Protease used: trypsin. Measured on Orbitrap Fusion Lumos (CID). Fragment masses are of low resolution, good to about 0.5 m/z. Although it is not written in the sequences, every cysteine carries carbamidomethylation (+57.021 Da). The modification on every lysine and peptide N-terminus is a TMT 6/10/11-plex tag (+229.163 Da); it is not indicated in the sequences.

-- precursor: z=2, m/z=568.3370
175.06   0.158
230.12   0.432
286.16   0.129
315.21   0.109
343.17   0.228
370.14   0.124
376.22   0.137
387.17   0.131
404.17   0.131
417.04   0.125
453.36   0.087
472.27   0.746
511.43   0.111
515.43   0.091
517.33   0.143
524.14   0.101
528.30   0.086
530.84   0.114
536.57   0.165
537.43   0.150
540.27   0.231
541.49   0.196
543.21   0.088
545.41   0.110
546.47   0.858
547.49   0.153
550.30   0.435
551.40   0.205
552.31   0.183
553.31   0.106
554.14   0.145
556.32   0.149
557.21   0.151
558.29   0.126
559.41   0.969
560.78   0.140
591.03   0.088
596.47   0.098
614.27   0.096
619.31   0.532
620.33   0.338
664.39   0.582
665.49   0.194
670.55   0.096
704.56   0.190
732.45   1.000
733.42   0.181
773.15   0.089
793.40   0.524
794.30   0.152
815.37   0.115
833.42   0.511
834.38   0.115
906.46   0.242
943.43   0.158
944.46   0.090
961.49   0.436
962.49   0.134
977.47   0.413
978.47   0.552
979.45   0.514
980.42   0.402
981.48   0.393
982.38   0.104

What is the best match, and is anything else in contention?
- LEFITQR (very high)

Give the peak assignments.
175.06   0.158 y1
230.12   0.432 n/a
286.16   0.129 y2-NH3
315.21   0.109 a1
343.17   0.228 b1
370.14   0.124 n/a
376.22   0.137 n/a
387.17   0.131 y3-NH3
404.17   0.131 y3
417.04   0.125 n/a
453.36   0.087 n/a
472.27   0.746 b2
511.43   0.111 n/a
515.43   0.091 n/a
517.33   0.143 y4
524.14   0.101 n/a
528.30   0.086 n/a
530.84   0.114 n/a
536.57   0.165 n/a
537.43   0.150 n/a
540.27   0.231 n/a
541.49   0.196 n/a
543.21   0.088 n/a
545.41   0.110 n/a
546.47   0.858 n/a
547.49   0.153 n/a
550.30   0.435 n/a
551.40   0.205 n/a
552.31   0.183 n/a
553.31   0.106 n/a
554.14   0.145 n/a
556.32   0.149 n/a
557.21   0.151 n/a
558.29   0.126 n/a
559.41   0.969 parent-H2O^2+
560.78   0.140 n/a
591.03   0.088 n/a
596.47   0.098 n/a
614.27   0.096 n/a
619.31   0.532 b3
620.33   0.338 n/a
664.39   0.582 y5
665.49   0.194 y5 isotope
670.55   0.096 n/a
704.56   0.190 n/a
732.45   1.000 b4
733.42   0.181 b4 isotope
773.15   0.089 n/a
793.40   0.524 y6
794.30   0.152 y6 isotope
815.37   0.115 b5-H2O
833.42   0.511 b5
834.38   0.115 b5 isotope
906.46   0.242 n/a
943.43   0.158 b6-H2O
944.46   0.090 n/a
961.49   0.436 b6
962.49   0.134 b6 isotope
977.47   0.413 n/a
978.47   0.552 n/a
979.45   0.514 n/a
980.42   0.402 n/a
981.48   0.393 n/a
982.38   0.104 n/a

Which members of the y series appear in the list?
y1, y3, y4, y5 and y6.

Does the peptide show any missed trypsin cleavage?
Zero missed sites.

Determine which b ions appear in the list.
b1, b2, b3, b4, b5 and b6.

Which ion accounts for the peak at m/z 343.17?
It is b1 at m/z 343.17: the first residue (L), charge 1+.